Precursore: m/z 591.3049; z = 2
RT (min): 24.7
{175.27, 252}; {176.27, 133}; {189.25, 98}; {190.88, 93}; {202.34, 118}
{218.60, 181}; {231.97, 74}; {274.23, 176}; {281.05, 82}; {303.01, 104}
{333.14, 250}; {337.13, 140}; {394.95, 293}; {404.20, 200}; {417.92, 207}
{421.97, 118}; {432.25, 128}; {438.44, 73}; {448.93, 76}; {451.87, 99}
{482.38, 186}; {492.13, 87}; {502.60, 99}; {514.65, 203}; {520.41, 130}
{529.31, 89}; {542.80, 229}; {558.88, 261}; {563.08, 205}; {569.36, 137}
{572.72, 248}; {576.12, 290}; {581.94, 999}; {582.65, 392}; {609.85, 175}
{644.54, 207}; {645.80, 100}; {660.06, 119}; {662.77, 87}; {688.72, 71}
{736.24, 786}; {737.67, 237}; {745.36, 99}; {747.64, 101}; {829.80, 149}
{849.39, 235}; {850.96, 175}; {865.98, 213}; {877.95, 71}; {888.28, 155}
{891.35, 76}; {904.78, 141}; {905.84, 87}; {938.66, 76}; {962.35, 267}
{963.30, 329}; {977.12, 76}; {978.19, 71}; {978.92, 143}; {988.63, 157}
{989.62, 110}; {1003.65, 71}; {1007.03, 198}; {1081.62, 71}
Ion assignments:
- y1, 175.27
- y2, 274.23
- y6, 736.24
- y7, 849.39
- y8, 963.30
- y8^2+, 482.38
- b3, 333.14
- b5-NH3, 576.12
- b8-NH3, 891.35
- prec-H2O^2+, 581.94
Peptide candidates: {"FANIM[Oxidation]SEVVR": "95%"}
Mods: oxidation on M5; Theoretical neutral mass: 1180.5910 Da; Mass error: +3.6 ppm; Explained intensity: 32%; Source protein: Phosphoribosylformylglycinamidine synthase subunit PurQ (purQ, A0A2T5IIG9); Location: 65-74; Protein's organism: Trichococcus patagoniensis; Neutral mass: 1180.595 Da

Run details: The biological material was derived from Trichococcus patagoniensis. The digestion used trypsin. Mass spectrometer LTQ Orbitrap, fragmentation CID. Fragment m/z values are accurate only to about 0.5.